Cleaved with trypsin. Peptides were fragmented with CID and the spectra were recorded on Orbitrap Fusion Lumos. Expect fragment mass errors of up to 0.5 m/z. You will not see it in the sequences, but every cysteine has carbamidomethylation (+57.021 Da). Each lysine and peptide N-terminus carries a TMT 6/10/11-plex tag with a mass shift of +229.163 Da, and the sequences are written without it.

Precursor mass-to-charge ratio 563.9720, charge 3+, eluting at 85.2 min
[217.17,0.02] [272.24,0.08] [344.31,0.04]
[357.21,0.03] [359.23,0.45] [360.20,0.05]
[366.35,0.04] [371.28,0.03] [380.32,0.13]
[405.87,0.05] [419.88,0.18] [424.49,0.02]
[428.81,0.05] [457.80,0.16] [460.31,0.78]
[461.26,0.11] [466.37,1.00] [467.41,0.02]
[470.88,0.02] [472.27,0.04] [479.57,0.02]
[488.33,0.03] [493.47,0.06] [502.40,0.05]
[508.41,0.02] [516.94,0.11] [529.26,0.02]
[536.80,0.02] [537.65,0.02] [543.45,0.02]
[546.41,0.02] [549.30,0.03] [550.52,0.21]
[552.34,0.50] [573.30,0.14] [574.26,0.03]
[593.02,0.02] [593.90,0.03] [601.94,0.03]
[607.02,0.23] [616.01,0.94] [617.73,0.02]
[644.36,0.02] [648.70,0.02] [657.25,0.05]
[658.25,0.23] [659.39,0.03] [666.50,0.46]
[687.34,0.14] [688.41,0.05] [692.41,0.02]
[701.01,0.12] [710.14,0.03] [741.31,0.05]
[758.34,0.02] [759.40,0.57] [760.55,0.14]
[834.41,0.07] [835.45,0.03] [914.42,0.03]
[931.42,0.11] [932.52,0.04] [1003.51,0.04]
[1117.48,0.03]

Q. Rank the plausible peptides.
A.
1. EIGETPFNITSPR | confident, 99%

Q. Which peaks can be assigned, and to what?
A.
ion	m/z
y2+	272.24
y6++	344.31
y3+ or b1+	359.23
b5++	380.32
b6-H2O++	419.88
b6++	428.81
y4+	460.31
y4+ iso1	461.26
y8++	466.37
b2+	472.27
b7++	502.40
y9++	516.94
b3+	529.26
b8-H2O++	550.52
y5+	573.30
y5+ iso1	574.26
b9-H2O++	607.02
b9++	616.01
b4+	658.25
b4+ iso1	659.39
y12++ or b10++	666.50
y6+	687.34
y6+ iso1	688.41
b11-H2O++	701.01
b5-H2O+	741.31
b12++	758.34
b5+	759.40
b5+ iso1	760.55
y7+	834.41
y7+ iso1	835.45
y8-NH3+	914.42
y8+	931.42
y8+ iso1	932.52
b7+	1003.51
b8+	1117.48

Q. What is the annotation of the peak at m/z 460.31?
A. The ion at m/z 460.31 is y4+, corresponding to the last 4 residues (TSPR), charge 1+.

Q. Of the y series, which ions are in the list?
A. y2, y4, y5, y6, y7, y8 and y9.

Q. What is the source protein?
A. Phycobilisome rod-core linker polypeptide cpcG (L-RC 28.5) (cpcG, B1X560), residues 168 to 180.

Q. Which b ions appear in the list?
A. b2, b3, b4, b5, b6, b7, b8, b9 and b12.